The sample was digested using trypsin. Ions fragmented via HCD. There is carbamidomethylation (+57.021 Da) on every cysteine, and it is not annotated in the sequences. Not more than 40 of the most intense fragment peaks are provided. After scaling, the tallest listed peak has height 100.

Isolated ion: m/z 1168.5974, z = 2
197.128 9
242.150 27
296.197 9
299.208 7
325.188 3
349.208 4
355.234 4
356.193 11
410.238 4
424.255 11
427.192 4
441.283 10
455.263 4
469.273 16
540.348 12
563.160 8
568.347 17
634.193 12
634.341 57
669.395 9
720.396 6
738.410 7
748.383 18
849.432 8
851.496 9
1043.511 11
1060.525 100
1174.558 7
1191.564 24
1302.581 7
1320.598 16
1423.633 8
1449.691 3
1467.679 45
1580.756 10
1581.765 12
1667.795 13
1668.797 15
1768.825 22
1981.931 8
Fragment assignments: y10 = 1060.525, y6 = 634.341, y13 = 1467.679, b3 = 242.150, y11 = 1191.564, y16 = 1768.825, y7 = 748.383, b7 = 568.347, y12 = 1320.598, b6 = 469.273, y15 isotope = 1668.797, y15 = 1667.795, a7 = 540.348, y14 isotope = 1581.765, y10-17 = 1043.511, y14 = 1580.756, a6 = 441.283, b10-18 = 851.496, b8 = 669.395, y19 = 1981.931, y8 = 849.432, b9-18 = 738.410, y3 = 349.208, int(PNTN) = 427.192, b4 = 355.234
Peptide matches: {"AAVLGGVTSIFEMPNTNPSTTTK": "99%"}
Mods: none | Formula: C101H166N26O35S | Calculated monoisotopic mass: 2335.1730 Da | Cleavages seen: 14 of 22 | Protein match: Dihydroorotase (B9G79_05850, A0A1Z3N6M5) | Protein positions: 89-111 | Protein's organism: Bdellovibrio bacteriovorus | Observed mass: 2335.180 Da | Order not fixed by the main ion series: A1-V3, P14-N15, P18-T20, T21-K23